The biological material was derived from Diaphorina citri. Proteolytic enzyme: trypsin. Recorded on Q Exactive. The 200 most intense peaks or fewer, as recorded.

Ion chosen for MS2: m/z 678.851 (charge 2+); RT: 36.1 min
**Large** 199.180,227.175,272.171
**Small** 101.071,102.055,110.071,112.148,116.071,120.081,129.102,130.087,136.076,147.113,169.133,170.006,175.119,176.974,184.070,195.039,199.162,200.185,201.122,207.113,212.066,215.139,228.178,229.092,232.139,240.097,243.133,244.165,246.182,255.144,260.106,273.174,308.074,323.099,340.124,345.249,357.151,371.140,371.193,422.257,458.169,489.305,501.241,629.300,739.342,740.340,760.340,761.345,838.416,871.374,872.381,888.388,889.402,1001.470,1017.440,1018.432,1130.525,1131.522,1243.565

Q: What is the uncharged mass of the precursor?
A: The m/z less the proton mass (1.00728), all multiplied by 2, is 1355.687 Da.

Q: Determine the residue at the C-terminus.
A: Arginine (R)

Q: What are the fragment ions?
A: y1 +R at 175.119, y2 +P at 272.171, y4 +ND at 501.241, y5 +Q at 629.300, y6 +M at 760.340, y8 +EQ at 1017.440, y9 +L at 1130.525, b2 +LI at 227.175, y2-NH3 at 255.144, y7-NH3 at 871.374, a2 at 199.180, internal-LE-CO at 215.139, internal-LE at 243.133, internal-QM at 260.106, internal-LEQ at 371.193, Q immonium at 101.071, E immonium at 102.055, a2 M+1 at 200.185, b2 M+1 at 228.178, y2 M+1 at 273.174, y6 M+1 at 761.345, y7-NH3 M+1 at 872.381, y9 M+1 at 1131.522

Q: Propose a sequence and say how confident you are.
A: LILEQMQNDPR - 0.99

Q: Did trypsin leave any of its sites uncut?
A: None were missed.

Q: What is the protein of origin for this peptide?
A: Stress-induced-phosphoprotein 1 (LOC103505476, A0A3Q0IKA0), residues 627 to 637.